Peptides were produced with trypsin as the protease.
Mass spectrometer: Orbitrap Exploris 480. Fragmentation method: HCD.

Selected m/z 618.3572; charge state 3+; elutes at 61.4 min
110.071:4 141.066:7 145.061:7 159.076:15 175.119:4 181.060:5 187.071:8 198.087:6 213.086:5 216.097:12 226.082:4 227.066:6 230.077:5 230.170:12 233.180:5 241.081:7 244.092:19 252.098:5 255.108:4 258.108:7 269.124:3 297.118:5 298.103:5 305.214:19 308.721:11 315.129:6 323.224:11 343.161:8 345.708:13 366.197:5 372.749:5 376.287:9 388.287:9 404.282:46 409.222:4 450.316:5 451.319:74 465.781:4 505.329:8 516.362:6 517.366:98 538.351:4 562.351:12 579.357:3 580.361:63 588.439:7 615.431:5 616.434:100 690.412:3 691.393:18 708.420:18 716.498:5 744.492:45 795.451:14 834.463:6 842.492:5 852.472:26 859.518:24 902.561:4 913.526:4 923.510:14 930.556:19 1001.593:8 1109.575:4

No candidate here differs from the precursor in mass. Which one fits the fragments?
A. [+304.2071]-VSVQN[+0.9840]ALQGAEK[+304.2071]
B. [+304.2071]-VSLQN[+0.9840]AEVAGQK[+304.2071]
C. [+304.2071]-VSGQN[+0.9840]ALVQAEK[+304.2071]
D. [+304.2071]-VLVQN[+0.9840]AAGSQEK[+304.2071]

Answer: D, [+304.2071]-VLVQN[+0.9840]AAGSQEK[+304.2071].

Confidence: very high
Annotation: 145.061 -> internal-GS, 159.076 -> internal-N[+0.9840]A-CO, 187.071 -> internal-N[+0.9840]A, 198.087 -> internal-SQ-H2O, 216.097 -> internal-SQ, 244.092 -> internal-QN[+0.9840], 258.108 -> internal-QE, 305.214 -> whole tag, 315.129 -> internal-QN[+0.9840]A, 343.161 -> internal-VQN[+0.9840], 345.708 -> y3-H2O++, 376.287 -> a1, 404.282 -> b1, 451.319 -> y1, 517.366 -> b2, 562.351 -> y2-H2O, 580.361 -> y2, 588.439 -> a3, 616.434 -> b3, 690.412 -> y3-H2O, 691.393 -> y3-NH3, 708.420 -> y3, 716.498 -> a4, 744.492 -> b4, 795.451 -> y4, 834.463 -> y5-H2O, 842.492 -> b5-NH3, 852.472 -> y5, 859.518 -> b5, 902.561 -> a6, 913.526 -> b6-NH3, 923.510 -> y6, 930.556 -> b6, 1001.593 -> b7, 1109.575 -> y8